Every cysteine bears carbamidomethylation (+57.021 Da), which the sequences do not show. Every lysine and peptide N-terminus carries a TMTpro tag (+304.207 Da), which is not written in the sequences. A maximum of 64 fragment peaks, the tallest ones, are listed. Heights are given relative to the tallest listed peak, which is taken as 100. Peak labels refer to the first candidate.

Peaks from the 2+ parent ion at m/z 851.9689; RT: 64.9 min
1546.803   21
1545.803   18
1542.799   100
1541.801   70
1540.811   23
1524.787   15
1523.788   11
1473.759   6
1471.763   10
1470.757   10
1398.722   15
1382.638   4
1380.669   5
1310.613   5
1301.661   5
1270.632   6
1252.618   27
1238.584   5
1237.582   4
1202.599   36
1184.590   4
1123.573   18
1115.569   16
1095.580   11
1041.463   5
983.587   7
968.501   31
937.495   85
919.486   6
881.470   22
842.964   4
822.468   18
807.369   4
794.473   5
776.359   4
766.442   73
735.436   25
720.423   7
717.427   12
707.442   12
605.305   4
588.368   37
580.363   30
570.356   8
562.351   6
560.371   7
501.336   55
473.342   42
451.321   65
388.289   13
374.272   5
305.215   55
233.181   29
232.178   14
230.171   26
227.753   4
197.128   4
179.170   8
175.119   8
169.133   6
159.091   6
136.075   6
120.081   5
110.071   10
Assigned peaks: 451.321 is y1 | 580.363 is y2 | 766.442 is y3 | 881.470 is y4 | 968.501 is y5 | 1115.569 is y6 | 1202.599 is y7 | 1301.661 is y8 | 501.336 is b2 | 588.368 is b3 | 735.436 is b4 | 822.468 is b5 | 937.495 is b6 | 1123.573 is b7 | 1252.618 is b8 | 562.351 is y2-H2O | 1184.590 is y7-H2O | 570.356 is b3-H2O | 717.427 is b4-H2O | 919.486 is b6-H2O | 374.272 is a1 | 473.342 is a2 | 560.371 is a3 | 707.442 is a4 | 794.473 is a5 | 1095.580 is a7 | 842.964 is precursor-H2O++ | 120.081 is immonium F | 159.091 is immonium W | 305.215 is whole tag
Putative IDs: {"PVSFSDWEK": "secure, 99%"}
Modifications: only the fixed ones
Chemical formula: C67[13C]14H121N13[15N]4O22
Explained intensity: 60%
Bond coverage: 8 of 8
Stretches of unproven order: none

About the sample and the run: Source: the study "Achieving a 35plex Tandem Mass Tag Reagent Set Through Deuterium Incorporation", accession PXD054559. Biological source: Homo sapiens. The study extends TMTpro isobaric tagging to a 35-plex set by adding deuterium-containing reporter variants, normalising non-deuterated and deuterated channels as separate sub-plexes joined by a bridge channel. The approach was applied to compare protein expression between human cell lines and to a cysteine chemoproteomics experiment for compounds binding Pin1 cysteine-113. Sample details: material: cells. Digestion protease: trypsin. Method used for fragmentation: HCD.